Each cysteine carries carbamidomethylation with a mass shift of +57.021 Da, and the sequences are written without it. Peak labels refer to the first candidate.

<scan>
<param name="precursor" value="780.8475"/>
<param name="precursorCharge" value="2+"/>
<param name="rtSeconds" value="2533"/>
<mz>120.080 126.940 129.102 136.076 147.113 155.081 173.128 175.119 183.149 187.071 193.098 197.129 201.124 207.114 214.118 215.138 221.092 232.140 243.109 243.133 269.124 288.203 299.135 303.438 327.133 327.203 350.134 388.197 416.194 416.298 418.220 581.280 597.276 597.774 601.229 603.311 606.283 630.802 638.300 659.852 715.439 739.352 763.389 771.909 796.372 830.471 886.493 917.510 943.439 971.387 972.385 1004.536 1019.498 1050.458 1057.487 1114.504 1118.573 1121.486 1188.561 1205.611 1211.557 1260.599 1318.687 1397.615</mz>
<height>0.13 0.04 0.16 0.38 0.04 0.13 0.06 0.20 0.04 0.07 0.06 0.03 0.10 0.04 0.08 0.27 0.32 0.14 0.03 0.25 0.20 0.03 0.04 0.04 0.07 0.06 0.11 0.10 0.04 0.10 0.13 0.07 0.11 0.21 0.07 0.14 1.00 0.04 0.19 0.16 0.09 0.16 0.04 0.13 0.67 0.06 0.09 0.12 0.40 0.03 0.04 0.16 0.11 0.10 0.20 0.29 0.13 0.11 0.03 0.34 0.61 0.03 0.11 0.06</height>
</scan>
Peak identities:
120.08	immonium F
136.08	immonium Y
155.08	int PG
175.12	y1
187.07	int GE
193.10	a2
221.09	b2
232.14	y2
269.12	int PGN
350.13	b3
416.19	int PGNF
418.22	y3
581.28	y4
597.28	y11-H2O 2+
597.77	y11-NH3 2+
601.23	b6-NH3
606.28	y11 2+
638.30	y5
739.35	y6
796.37	y7
943.44	y8
1057.49	y9
1114.50	y10
1211.56	y11
1397.62	y13
Proposed peptide: YGEPGNFGTGYWGR
Reliability: very strong, 99%
Calculated mass: 1559.6793 Da
Explained intensity: 62%
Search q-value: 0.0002
Observed mass: 1559.680 Da
Residues the ladder does not order: none

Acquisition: The peptides result from digestion with trypsin. Fragmentation by HCD.